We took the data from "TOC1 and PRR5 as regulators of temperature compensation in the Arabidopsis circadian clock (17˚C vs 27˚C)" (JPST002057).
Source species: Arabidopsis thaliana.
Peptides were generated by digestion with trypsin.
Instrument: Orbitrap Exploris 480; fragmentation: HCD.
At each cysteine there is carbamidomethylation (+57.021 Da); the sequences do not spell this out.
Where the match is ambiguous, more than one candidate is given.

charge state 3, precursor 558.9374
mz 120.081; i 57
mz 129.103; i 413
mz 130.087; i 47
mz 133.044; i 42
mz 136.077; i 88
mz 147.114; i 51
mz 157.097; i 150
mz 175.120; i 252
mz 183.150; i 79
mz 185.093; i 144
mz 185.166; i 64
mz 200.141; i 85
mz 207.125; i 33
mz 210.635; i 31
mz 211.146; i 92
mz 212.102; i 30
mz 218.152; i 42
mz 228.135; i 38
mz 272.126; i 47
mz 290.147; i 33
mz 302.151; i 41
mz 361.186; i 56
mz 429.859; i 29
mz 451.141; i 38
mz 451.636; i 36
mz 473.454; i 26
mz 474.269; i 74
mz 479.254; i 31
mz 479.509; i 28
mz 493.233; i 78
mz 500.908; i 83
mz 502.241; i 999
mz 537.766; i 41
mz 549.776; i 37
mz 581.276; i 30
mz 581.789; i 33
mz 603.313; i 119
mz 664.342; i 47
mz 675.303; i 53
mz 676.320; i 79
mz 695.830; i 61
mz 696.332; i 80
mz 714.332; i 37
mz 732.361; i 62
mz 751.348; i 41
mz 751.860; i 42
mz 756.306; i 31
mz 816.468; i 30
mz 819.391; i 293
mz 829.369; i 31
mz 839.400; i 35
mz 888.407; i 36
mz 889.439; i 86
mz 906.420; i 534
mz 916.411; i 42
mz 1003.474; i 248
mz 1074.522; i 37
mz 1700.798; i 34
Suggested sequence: GVQGATSHCLGQNFAK - very strong, 99%
Formula: C70H111N23O23S; Calculated monoisotopic mass: 1673.7944 Da; Mass error: -2.4 ppm; Share of listed intensity explained: 23%; Cleavages seen: 8 of 15; Order not fixed by the main ion series: G1-V2, G4-T6, H8-L10, G11-Q12, N13-F14
Annotation:
m/z 120.081: imm F
m/z 129.103: a2
m/z 130.087: y1-NH3
m/z 133.044: imm C(cam)
m/z 147.114: y1
m/z 157.097: b2
m/z 200.141: y2-H2O
m/z 218.152: y2
m/z 479.254: y4
m/z 537.766: y9++
m/z 581.276: y10++
m/z 664.342: y6
m/z 695.830: y13++
m/z 696.332: y13++ 13C
m/z 751.348: y14-NH3++
m/z 1074.522: y9